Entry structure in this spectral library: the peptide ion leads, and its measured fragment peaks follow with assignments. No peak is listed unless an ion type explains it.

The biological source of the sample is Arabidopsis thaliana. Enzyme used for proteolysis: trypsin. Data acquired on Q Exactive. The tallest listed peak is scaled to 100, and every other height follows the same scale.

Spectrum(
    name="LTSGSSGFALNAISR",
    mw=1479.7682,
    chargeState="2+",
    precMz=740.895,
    data=[(1367.696, 12, "y14"), (1266.651, 100, "y13"), (1248.634, 10, "y13-18"), (1179.620, 45, "y12"), (1122.596, 29, "y11"), (1104.587, 4, "y11-18"), (1035.565, 60, "y10"), (1017.559, 4, "y10-18"), (948.532, 60, "y9"), (891.514, 25, "y8"), (744.439, 43, "y7"), (673.404, 22, "y6")]
)
ID confidence: 99%